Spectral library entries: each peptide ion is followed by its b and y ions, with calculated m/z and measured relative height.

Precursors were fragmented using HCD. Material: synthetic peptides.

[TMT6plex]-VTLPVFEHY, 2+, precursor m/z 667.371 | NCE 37
319.140	54	y2+
329.239	16	b1+
430.286	34	b2+
448.183	6	y3+
543.370	100	b3+
576.834	9	b8++
595.251	6	y4+
640.423	11	b4+
739.492	73	b5+
791.372	6	y6+
886.560	32	b6+
1005.504	2	y8+
1015.603	45	b7+

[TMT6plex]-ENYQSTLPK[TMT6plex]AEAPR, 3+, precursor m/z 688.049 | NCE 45
175.119	43	y1+
272.172	33	y2+
343.209	52	y3+
359.213	49	b1+
472.251	13	y4+
473.256	100	b2+
499.303	15	y7++
543.289	14	y5+
555.845	4	y8++
606.369	1	y9++
636.319	53	b3+
649.885	2	y10++
713.914	1	y11++
760.430	4	b9++
764.378	41	b4+
795.446	2	y12++
795.948	3	b10++
851.410	30	b5+
860.470	3	b11++
900.546	5	y6+
944.514	2	b13++
952.457	23	b6+
997.599	41	y7+
1065.541	11	b7+
1110.683	7	y8+
1211.731	6	y9+
1298.763	12	y10+
1426.822	4	y11+
1589.885	1	y12+

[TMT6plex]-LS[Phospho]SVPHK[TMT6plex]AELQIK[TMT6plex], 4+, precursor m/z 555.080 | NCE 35
245.184	3	y2++
309.213	2	y3++
343.254	7	b1+
365.755	1	y4++
376.276	84	y1+
429.912	12	b7+++
453.591	13	b8+++
465.736	7	b6++
475.638	11	y8+++
489.360	80	y2+
496.606	40	b9+++
507.989	100	y9+++
510.253	4	b2+
534.300	20	b10+++
541.012	2	y10+++
570.022	3	y11+++
576.987	22	b11+++
597.285	5	b3+
614.681	2	b12+++
617.418	46	y3+
644.424	45	y7++
696.353	21	b4+
712.953	26	y8++
730.502	27	y4+
744.405	4	b9++
761.479	30	y9++
800.947	3	b10++
859.545	6	y5+
864.976	3	b11++
930.582	12	y6+